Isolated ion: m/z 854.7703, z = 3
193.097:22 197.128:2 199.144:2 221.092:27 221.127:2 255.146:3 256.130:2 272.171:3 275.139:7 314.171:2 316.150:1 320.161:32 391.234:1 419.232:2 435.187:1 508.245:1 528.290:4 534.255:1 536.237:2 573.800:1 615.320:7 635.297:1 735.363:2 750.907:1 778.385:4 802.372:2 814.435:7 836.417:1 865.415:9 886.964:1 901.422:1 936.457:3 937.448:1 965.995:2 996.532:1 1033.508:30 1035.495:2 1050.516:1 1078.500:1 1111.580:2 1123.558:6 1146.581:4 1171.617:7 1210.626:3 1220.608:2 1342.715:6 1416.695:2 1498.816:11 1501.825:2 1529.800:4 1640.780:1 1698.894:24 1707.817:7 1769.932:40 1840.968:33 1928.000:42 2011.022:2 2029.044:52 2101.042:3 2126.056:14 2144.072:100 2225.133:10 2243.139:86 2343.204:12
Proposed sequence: GYVVDTSAAAERPVLPASYSGAQPR (99%)
PTMs: none; Chemical formula: C112H176N32O37; Calculated mass: 2561.2874 Da; Precursor mass error: +0.6 ppm; Matched intensity: 90%; Neutral mass: 2561.289 Da
Peaks accounted for:
193.097,a2
197.128,int(PV)
199.144,int(VV)
221.092,b2
255.146,y2-NH3
256.130,int(PAS)
272.171,y2
314.171,int(VVD)
316.150,int(VDT)
320.161,b3
391.234,a4
419.232,b4
508.245,y10-H2O++
528.290,y5
534.255,b5
573.800,y11++
615.320,y6
635.297,b6
778.385,y7
814.435,y15++
865.415,y8
936.457,y9
1033.508,y10
1146.581,y11
1171.617,y23++
1342.715,y13
1498.816,y14
1529.800,b15
1698.894,y16
1769.932,y17
1840.968,y18
1928.000,y19
2011.022,y20-H2O
2029.044,y20
2126.056,y21-H2O
2144.072,y21
2225.133,y22-H2O
2243.139,y22

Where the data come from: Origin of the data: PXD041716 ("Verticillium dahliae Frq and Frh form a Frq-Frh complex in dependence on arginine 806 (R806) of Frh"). The sample was prepared from Verticillium dahliae JR2. Sample conditions: strain: JR2; material: mycelium; medium: simulated xylem medium; time: 2 days; extract: GFP pull-down eluate. Protease used: trypsin. Data acquired on Q Exactive HF. Peaks come from MaxQuant's processed lists, in which most multiply charged fragments are given as 1+.